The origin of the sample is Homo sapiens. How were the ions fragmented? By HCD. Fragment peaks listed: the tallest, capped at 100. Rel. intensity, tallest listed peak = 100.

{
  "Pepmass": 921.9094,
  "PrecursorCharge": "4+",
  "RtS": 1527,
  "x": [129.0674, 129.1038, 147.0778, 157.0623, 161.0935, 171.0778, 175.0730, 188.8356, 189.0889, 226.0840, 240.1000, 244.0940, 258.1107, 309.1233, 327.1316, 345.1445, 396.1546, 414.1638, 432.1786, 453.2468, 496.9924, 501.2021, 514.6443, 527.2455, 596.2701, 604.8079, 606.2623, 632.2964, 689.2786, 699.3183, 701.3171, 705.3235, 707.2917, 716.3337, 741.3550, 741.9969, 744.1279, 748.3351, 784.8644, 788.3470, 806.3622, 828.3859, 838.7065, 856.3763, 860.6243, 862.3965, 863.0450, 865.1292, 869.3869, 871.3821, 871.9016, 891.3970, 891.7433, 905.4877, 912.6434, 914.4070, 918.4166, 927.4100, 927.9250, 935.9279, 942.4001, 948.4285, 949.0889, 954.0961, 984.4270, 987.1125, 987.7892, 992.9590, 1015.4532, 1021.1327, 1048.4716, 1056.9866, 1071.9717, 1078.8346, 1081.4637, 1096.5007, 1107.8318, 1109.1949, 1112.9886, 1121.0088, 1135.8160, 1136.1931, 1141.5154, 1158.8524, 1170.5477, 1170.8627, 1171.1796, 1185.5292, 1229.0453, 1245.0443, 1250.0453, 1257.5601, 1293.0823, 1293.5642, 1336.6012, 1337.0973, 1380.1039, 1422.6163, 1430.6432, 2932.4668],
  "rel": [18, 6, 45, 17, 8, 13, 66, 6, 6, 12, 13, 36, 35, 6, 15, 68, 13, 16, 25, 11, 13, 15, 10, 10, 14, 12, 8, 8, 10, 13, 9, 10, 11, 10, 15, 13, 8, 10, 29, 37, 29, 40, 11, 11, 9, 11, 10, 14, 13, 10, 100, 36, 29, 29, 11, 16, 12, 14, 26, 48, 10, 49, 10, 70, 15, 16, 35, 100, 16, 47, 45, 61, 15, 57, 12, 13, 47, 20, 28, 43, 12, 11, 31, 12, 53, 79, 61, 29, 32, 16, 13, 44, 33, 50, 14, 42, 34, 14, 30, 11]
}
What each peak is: y21 3+ (705.3235), y27 2+ (1337.0973), y31 3+ (1021.1327), y36 3+ (1170.8627), b2 +SS (175.0730), y21-H2O 2+ (1048.4716), y22-NH3 2+ (1112.9886), y29-NH3 2+ (1422.6163), b2-H2O (157.0623), b3-H2O (244.0940), b4-H2O (345.1445), b5-H2O (432.1786), b8-H2O (707.2917), b9-H2O (806.3622), a2 (147.0778)
Candidate: SSSTSSSTVTSSAGSEQQNQSSSGSESTDKGSSRSSTP
Confidence: about even